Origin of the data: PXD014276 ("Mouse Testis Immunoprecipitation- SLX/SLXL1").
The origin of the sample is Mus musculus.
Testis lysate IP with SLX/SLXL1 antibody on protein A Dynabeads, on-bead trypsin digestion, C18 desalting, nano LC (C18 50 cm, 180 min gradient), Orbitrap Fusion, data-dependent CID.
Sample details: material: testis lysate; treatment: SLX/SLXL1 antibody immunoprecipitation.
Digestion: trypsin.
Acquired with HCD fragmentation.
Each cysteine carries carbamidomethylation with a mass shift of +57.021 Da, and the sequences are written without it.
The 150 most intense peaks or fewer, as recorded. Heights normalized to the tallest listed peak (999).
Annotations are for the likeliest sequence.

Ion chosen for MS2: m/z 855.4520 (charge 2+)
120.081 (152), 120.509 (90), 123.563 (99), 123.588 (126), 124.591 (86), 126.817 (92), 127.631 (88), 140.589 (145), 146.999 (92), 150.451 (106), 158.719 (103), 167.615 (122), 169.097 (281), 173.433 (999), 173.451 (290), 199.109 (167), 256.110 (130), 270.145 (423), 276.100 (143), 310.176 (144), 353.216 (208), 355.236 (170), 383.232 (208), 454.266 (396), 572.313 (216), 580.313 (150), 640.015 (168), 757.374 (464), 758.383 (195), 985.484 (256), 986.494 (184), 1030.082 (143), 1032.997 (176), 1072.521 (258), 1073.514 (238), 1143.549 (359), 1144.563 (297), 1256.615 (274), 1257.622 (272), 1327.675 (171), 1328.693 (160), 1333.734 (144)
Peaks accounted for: 199.109 is b2, 270.145 is b3, 310.176 is y2, 355.236 is a4, 383.232 is b4, 454.266 is b5, 572.313 is y4, 985.484 is y8, 986.494 is y8 isotope, 1072.521 is y9, 1143.549 is y10, 1327.675 is y12
Peptide call: TPALALASGPCVYVYK
Match probability: 99%
Modifications: only the fixed ones | Formula: C79H124N18O22S | Intensity explained: 33% | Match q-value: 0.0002 | Source protein: BBSome complex member BBS1 (Bbs1, Q3V3N7) | Residues: 101-116 | Protein's organism: Mus musculus | Order not shown by the fragments: T1-P2, G9-V12, Y13-V14, Y15-K16